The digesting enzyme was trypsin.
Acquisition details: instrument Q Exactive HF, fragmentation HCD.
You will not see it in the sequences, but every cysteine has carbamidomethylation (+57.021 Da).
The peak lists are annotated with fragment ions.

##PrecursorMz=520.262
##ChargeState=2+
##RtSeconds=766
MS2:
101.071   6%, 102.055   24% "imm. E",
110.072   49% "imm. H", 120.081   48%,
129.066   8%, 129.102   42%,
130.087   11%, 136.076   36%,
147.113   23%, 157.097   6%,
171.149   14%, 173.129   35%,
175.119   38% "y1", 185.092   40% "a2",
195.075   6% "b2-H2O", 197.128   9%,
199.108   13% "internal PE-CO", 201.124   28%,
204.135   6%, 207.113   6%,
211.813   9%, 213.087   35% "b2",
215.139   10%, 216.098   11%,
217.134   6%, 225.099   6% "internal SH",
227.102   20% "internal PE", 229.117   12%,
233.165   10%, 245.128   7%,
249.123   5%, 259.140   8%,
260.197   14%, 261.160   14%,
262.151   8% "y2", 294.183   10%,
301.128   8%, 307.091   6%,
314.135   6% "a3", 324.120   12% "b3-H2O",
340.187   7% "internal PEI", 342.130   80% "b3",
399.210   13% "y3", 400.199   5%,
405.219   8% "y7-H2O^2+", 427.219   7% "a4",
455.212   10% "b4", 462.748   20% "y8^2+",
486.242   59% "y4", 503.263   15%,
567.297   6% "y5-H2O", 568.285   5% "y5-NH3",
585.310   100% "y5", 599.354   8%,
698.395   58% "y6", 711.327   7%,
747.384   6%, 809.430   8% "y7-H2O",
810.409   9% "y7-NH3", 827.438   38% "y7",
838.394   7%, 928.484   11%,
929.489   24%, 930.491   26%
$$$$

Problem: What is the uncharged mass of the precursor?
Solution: The value is 1038.509 Da, the product of (m/z − 1.00728) and 2.

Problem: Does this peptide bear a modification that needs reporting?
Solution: No, nothing to report.

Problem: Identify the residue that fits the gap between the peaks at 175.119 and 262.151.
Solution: Taking the difference yields 87.032, in agreement with serine (S), residue mass 87.032.

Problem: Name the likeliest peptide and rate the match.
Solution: DPEIVSHSR
Est. probability: 0.99